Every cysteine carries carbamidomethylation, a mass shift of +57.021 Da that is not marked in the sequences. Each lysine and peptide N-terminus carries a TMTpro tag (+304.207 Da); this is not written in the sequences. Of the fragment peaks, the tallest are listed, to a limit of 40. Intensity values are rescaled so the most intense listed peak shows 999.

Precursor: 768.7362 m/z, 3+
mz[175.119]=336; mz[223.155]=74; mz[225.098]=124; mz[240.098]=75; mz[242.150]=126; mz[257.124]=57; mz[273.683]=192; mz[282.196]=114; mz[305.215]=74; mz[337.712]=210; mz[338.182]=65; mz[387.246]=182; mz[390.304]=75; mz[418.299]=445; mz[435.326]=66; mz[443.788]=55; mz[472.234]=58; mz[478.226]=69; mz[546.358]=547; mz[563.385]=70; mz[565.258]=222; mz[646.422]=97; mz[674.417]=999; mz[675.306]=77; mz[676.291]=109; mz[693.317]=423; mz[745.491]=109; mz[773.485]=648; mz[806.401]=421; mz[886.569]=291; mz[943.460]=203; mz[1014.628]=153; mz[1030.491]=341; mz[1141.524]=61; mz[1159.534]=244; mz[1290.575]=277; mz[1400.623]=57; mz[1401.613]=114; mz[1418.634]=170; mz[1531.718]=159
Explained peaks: y1 at 175.119, y4 at 478.226, y5 at 565.258, y6 at 693.317, y7 at 806.401, y8 at 943.460, y8 2+ at 472.234, y9 at 1030.491, y10 at 1159.534, y11 at 1290.575, y12 at 1418.634, y13 at 1531.718, b1 at 418.299, b2 at 546.358, b3 at 674.417, b4 at 773.485, b5 at 886.569, b6 at 1014.628, y6-H2O at 675.306, y6-NH3 at 676.291, y10-H2O at 1141.524, y12-H2O at 1400.623, y12-NH3 at 1401.613, a1 at 390.304, a3 at 646.422, a4 at 745.491, internal SH at 225.098, internal LQ at 242.150, internal QQ at 257.124, internal SHI at 338.182, tag ion at 305.215
First choice: LQQVLQMESHIQSTSDR
How sure: very strong, 99%
Formula: C90[13C]7H163N27[15N]2O33S; Mass error: +0.1 ppm; Intensity explained: 87%; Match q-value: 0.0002; Protein match: Importin subunit beta-1 (KPNB1, Q14974); Position in protein: 558-574; Taxon: Homo sapiens

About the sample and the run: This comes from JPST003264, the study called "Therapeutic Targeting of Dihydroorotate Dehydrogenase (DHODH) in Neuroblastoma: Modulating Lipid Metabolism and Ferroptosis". Sample: Homo sapiens. Sample details: strain: SK-N-BE(2)C; material: cells; medium: DMEM with 10% fetal bovine serum; mixed conditions: Regorafenib vs DMSO vehicle, DHODH shRNA knockdown vs LacZ control; fraction: fraction 7. The protein sample was treated with trypsin for digestion. Spectra were acquired by HCD fragmentation; the instrument was Orbitrap Fusion Lumos.